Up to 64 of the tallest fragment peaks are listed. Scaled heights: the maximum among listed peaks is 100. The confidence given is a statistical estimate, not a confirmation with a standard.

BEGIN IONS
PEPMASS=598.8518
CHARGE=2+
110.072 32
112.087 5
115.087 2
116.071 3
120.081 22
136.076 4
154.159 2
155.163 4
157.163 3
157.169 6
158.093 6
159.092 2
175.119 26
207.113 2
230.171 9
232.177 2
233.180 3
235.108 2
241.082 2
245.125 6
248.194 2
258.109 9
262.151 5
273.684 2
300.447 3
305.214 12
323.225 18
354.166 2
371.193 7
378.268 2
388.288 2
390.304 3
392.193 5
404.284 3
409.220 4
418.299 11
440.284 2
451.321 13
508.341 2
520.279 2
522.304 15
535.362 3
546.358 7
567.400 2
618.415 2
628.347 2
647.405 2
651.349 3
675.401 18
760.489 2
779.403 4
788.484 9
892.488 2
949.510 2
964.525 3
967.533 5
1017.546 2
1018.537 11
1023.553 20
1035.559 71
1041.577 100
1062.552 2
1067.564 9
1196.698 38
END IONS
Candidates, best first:
1) (tmtpro)-LQEIFSR | 0.50
2) (tmtpro)-LQELFSR | 0.50
Observed mass: 1195.689 Da
Peaks accounted for for the leading candidate: y1 +R at 175.12, y2 +S at 262.15, y3 +F at 409.22, y4 +I at 522.30, y5 +E at 651.35, y6 +Q at 779.40, b1 +(tmtpro)-L at 418.30, b2 +Q at 546.36, b3 +E at 675.40, b4 +I at 788.48, y1-NH3 at 158.09, y2-NH3 at 245.13, y3-NH3 at 392.19, a1 at 390.30, a3 at 647.41, a4 at 760.49, prec at 1196.70, int QEI at 371.19, Imm-R-NH3 at 112.09, Imm-F at 120.08, intact tag at 305.21

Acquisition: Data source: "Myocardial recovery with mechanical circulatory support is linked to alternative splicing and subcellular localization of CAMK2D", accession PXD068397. The sample material stems from Homo sapiens. Proteins were subjected to digestion with trypsin. Instrument for these spectra: Q Exactive HF-X. Fragment m/z values are singly charged equivalents where a charge could be assigned, and as recorded otherwise.